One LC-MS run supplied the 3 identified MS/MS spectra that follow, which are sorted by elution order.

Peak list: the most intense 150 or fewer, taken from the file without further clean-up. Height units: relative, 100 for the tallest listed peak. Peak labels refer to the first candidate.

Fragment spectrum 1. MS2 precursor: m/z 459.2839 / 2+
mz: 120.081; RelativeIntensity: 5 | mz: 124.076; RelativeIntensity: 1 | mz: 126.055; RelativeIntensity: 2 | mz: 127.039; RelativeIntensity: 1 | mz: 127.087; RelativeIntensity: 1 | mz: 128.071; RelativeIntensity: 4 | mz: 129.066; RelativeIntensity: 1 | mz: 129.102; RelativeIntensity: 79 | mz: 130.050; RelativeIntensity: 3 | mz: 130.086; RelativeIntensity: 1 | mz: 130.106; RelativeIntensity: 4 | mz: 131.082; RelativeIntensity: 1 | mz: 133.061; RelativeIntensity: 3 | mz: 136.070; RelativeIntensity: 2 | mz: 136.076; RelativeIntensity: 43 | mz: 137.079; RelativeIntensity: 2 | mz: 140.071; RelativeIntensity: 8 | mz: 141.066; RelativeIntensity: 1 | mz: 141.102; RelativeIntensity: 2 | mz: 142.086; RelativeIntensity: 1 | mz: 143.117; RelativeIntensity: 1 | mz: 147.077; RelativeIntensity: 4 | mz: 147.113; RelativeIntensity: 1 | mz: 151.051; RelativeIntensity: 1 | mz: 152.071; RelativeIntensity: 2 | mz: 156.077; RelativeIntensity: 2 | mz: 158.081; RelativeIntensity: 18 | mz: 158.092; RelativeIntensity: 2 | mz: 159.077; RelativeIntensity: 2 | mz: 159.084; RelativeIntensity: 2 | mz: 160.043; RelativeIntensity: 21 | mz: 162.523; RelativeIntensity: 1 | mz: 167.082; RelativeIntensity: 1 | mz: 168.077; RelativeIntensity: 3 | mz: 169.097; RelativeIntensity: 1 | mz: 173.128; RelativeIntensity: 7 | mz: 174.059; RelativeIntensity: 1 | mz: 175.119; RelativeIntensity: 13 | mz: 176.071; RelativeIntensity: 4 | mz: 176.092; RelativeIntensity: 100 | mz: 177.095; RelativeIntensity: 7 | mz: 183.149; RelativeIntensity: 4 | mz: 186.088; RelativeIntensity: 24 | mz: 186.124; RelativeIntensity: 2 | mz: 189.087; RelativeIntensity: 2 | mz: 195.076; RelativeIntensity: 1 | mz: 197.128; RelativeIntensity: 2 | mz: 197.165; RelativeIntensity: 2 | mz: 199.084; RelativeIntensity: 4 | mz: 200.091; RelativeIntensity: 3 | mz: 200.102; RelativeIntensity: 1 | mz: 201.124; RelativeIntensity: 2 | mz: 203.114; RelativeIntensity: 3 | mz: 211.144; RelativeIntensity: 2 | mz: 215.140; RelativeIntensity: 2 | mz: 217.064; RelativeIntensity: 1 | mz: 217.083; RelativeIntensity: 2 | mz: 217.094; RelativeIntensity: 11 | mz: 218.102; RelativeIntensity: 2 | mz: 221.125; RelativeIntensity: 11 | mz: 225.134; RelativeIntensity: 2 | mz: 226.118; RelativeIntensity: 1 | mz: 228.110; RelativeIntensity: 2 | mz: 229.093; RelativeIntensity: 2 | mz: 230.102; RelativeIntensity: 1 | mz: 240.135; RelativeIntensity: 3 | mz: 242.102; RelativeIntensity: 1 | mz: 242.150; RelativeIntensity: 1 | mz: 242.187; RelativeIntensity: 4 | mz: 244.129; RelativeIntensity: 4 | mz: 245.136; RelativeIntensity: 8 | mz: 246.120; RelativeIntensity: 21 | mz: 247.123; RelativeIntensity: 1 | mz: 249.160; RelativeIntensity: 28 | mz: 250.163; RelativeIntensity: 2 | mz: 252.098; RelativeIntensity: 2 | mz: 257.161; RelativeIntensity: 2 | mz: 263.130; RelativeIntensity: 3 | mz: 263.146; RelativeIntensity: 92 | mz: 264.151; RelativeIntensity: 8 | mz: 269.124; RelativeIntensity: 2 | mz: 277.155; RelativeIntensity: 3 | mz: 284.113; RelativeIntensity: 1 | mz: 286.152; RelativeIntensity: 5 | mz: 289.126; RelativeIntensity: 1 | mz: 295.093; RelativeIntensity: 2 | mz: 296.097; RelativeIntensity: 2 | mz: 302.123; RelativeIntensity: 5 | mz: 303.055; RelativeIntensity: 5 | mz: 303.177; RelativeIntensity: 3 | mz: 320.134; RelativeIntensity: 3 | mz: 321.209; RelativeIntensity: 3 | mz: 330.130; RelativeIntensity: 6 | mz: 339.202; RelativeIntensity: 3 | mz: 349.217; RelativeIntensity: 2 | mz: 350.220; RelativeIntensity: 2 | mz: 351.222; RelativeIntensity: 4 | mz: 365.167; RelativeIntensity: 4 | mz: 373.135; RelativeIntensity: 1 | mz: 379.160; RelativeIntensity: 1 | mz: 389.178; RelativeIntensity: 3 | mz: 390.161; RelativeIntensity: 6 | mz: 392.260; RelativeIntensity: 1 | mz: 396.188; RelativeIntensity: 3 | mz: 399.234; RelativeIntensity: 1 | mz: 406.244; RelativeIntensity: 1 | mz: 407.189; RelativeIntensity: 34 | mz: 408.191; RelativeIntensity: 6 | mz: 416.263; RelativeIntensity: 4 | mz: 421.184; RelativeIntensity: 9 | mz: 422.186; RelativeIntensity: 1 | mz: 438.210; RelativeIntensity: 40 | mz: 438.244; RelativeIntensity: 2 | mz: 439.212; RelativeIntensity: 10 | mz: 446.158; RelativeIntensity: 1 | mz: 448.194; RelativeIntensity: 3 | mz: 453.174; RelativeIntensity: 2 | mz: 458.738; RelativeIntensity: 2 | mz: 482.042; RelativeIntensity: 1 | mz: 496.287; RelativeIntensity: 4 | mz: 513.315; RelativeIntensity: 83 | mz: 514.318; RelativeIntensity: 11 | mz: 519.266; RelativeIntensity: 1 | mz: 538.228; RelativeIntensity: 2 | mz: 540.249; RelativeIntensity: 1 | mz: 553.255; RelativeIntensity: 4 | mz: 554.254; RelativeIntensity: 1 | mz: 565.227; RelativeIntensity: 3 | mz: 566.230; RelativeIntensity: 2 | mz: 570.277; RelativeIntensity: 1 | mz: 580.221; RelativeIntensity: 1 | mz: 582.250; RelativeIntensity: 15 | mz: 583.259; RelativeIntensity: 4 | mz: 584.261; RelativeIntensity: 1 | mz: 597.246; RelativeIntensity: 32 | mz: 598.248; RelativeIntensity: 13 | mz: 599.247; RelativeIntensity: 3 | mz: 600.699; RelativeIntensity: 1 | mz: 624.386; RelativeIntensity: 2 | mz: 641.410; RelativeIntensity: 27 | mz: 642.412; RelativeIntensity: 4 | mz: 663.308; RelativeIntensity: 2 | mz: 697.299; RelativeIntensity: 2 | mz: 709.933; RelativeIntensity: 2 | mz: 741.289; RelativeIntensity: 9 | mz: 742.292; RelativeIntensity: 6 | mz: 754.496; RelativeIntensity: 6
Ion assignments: 175.12 (y1 +R), 303.18 (y2 +Q), 416.26 (y3 +I), 513.32 (y4 +P), 257.16 (y4++), 641.41 (y5 +K), 321.21 (y5++), 754.50 (y6 +L), 277.16 (b2 +YL), 158.09 (y1-NH3), 286.15 (y2-NH3), 399.23 (y3-NH3), 496.29 (y4-NH3), 624.39 (y5-NH3), 249.16 (a2), 339.20 (internal PIQ), 136.08 (Imm-Y), 137.08 (Imm-Y M+1), 250.16 (a2 M+1), 514.32 (y4 M+1), 642.41 (y5 M+1)
Interpretation: YLKPIQR
Confidence in the match: near certain
Also possible: -

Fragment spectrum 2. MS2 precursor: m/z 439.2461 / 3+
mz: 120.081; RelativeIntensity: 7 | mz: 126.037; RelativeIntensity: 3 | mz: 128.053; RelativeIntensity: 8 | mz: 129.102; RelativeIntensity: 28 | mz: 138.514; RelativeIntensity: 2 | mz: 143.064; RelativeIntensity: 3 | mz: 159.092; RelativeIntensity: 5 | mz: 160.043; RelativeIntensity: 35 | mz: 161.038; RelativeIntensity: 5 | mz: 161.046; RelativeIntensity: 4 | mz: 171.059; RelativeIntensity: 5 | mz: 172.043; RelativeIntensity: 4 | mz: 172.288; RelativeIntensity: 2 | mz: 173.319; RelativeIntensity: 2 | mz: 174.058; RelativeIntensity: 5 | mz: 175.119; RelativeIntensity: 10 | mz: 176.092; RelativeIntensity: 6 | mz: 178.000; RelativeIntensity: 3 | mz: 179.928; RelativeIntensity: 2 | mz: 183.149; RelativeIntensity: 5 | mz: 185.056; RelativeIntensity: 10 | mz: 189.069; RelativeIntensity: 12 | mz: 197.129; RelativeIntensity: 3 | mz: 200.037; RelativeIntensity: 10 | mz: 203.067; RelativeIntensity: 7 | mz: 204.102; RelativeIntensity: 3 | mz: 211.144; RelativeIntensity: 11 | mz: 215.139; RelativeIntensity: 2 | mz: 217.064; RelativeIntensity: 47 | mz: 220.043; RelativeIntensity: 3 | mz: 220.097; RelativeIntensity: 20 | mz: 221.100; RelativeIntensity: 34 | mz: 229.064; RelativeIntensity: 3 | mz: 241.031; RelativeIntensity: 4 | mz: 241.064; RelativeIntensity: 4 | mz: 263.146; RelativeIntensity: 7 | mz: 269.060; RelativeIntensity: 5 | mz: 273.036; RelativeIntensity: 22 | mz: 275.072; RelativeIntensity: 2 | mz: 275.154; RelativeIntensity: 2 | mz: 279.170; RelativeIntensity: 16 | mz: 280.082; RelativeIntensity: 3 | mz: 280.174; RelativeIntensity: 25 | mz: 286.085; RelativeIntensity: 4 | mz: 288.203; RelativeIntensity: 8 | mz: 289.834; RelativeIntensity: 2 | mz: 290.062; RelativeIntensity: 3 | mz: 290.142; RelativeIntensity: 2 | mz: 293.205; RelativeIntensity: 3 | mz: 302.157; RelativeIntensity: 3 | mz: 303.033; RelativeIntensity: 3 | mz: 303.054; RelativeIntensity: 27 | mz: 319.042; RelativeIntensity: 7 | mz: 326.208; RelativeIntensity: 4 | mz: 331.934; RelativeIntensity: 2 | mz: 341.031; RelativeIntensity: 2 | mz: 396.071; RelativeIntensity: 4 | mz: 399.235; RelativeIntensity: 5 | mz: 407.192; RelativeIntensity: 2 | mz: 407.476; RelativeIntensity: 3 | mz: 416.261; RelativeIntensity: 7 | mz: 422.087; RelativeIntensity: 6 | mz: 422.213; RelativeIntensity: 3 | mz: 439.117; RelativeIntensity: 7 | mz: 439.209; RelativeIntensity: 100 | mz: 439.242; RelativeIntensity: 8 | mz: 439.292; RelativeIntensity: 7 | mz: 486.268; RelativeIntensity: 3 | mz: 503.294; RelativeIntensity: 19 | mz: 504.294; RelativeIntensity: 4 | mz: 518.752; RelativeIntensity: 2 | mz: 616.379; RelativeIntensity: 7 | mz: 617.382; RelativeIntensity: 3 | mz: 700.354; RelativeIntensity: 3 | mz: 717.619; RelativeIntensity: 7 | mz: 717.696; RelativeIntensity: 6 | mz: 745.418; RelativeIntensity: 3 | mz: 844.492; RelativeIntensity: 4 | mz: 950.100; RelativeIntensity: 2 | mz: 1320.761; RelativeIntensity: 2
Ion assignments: 175.12 (y1 +R), 288.20 (y2 +L), 416.26 (y3 +Q), 503.29 (y4 +S), 616.38 (y5 +L), 745.42 (y6 +E), 844.49 (y7 +V), 700.35 (b6), 399.24 (y3-NH3), 486.27 (y4-NH3), 203.07 (a2), 504.29 (y4 M+1), 617.38 (y5 M+1)
Interpretation: DDLKVELSQLR
Confidence in the match: very likely
Also possible: -

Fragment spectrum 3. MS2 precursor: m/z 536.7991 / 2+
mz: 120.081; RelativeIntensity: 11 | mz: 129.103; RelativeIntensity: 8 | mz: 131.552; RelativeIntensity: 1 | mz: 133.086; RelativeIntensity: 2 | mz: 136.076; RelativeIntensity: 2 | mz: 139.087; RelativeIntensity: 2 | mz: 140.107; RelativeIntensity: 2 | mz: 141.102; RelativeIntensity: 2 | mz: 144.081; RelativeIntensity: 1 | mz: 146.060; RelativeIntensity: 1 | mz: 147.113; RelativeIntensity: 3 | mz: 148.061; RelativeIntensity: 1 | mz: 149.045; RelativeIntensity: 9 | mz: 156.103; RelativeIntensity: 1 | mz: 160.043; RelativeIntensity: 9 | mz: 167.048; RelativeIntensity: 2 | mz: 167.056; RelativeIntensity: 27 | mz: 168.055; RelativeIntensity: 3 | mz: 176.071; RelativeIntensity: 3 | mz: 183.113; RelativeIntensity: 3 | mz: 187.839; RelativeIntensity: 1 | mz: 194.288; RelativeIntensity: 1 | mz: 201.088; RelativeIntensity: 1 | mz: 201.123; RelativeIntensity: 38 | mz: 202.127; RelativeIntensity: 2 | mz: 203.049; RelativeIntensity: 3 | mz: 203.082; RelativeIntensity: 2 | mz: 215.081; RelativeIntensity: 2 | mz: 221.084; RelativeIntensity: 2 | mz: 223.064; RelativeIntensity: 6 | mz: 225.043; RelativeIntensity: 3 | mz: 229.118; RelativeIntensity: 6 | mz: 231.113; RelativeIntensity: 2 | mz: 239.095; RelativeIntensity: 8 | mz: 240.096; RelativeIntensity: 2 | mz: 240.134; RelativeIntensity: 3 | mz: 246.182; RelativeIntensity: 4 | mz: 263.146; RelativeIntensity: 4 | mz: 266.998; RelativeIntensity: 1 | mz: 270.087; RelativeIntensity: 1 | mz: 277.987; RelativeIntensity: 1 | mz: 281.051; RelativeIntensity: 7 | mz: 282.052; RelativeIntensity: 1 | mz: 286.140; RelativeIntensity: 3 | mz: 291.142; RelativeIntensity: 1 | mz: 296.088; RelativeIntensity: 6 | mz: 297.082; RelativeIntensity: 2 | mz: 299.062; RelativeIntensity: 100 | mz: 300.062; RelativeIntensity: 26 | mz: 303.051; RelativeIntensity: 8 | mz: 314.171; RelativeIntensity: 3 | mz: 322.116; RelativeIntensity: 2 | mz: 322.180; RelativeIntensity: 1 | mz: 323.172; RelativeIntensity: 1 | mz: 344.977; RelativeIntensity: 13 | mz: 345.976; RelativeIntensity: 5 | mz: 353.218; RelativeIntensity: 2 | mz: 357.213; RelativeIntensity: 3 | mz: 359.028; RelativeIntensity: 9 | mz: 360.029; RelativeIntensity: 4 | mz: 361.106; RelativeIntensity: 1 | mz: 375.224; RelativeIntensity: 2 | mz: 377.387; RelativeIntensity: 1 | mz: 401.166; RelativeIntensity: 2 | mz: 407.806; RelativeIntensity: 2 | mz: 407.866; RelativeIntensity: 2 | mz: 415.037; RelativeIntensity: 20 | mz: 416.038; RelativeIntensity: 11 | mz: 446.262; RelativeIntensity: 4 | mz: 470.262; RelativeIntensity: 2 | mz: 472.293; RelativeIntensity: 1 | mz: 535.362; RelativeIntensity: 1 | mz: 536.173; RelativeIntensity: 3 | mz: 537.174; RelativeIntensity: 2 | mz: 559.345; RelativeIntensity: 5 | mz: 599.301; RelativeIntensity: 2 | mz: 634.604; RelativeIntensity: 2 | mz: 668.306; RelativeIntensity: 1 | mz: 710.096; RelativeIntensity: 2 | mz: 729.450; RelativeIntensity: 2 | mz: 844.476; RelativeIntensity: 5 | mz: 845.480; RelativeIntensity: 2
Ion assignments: 147.11 (y1 +K), 246.18 (y2 +V), 375.22 (y3 +E), 446.26 (y4 +A), 559.35 (y5 +I), 729.45 (y7 +GI), 844.48 (y8 +D), 229.12 (b2 +DL), 401.17 (b4 +DG), 129.10 (y1-H2O), 357.21 (y3-H2O), 201.12 (a2), 202.13 (a2 M+1), 845.48 (y8 M+1)
Interpretation: DLDGIIAEVK
Confidence in the match: near certain
Also possible: -

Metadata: Sample: Homo sapiens. Human gut organoids were induced to form enteroendocrine cells by transient NEUROG3 expression to map the hormones and peptides these cells secrete. Conditioned media from forskolin-stimulated organoids were split by a 10 kDa filter, and the endogenous peptide filtrate was analysed by LC-MS. Ileal enteroendocrine organoid secretomes are compared with control organoids in triplicate. Conditioned medium collected 24 h after 10 µM forskolin stimulation; 10 kDa filtrate peptides desalted by C18 and SCX STAGE tips; nano-LC on Poroshell C18 (95 min gradient), Orbitrap HF-X, data-dependent top-15 HCD. Sample details: material: organoid conditioned medium; treatment: forskolin; dose: 10 µM; time: 24 h secretion after 5 days differentiation; extract: 10 kDa filtrate, endogenous peptides. The peptides come from proteins digested with trypsin. Fragmentation: HCD.